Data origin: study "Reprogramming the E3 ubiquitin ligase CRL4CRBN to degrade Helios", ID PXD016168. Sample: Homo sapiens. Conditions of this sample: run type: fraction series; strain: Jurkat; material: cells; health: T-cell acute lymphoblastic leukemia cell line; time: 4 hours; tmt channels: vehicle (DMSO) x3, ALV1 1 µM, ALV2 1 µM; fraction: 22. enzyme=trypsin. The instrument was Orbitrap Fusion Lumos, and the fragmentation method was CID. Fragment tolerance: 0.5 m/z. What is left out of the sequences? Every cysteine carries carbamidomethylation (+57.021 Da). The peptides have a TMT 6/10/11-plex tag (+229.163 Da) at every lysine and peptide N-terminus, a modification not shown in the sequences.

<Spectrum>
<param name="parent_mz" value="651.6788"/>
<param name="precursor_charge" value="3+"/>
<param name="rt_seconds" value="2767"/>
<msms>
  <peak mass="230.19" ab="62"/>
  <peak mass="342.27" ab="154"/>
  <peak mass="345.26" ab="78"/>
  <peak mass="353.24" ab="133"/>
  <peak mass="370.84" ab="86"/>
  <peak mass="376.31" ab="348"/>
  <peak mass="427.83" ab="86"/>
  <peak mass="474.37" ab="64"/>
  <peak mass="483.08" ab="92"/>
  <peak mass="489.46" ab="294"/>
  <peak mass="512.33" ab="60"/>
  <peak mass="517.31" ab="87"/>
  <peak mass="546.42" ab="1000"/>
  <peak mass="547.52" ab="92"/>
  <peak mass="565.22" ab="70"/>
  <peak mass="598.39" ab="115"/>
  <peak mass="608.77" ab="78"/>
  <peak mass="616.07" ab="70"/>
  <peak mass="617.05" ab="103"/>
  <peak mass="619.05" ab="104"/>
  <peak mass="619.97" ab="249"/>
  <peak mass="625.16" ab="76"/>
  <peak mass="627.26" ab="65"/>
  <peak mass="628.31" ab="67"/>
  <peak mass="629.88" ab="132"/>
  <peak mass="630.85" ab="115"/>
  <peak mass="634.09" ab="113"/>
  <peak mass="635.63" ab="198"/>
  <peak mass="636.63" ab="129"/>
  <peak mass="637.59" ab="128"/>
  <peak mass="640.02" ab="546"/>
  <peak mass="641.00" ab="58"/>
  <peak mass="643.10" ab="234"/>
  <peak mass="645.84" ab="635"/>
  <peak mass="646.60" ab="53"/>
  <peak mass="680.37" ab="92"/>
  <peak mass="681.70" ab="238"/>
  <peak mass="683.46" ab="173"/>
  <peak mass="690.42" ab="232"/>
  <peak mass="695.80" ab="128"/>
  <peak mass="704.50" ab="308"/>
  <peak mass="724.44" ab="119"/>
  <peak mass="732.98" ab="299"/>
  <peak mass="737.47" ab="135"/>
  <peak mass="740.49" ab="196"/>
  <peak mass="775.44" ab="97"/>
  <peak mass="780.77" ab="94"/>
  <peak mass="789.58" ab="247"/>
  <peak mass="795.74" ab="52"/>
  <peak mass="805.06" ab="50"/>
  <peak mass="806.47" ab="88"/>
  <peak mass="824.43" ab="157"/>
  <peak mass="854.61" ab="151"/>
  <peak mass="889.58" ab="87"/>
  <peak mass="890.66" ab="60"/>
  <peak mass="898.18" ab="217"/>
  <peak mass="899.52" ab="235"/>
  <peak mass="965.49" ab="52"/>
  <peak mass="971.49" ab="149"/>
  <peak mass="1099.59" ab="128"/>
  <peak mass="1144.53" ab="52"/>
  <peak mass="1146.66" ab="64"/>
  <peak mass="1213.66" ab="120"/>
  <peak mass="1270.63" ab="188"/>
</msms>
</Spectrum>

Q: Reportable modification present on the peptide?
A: None to report.

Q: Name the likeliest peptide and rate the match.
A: DTAYGSFQNGHGIK (very strong, 99%)

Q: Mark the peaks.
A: 376.31 y1 | 489.46 y2 | 546.42 y3 | 683.46 y4 | 342.27 y4(2+) | 740.49 y5 | 370.84 y5(2+) | 854.61 y6 | 427.83 y6(2+) | 565.22 y8(2+) | 608.77 y9(2+) | 805.06 y13(2+) | 345.26 b1 | 517.31 b3 | 680.37 b4 | 737.47 b5 | 824.43 b6 | 971.49 b7 | 1099.59 b8 | 1213.66 b9 | 1270.63 b10 | 704.50 b11(2+) | 732.98 b12(2+) | 789.58 b13(2+) | 965.49 y7-NH3 | 628.31 y10-H2O(2+) | 806.47 b6-H2O | 598.39 b9-H2O(2+) | 645.84 precursor-H2O(3+) | 547.52 y3 iso1

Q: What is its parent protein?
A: Dedicator of cytokinesis protein 11 (DOCK11, Q5JSL3), residues 1220 to 1233.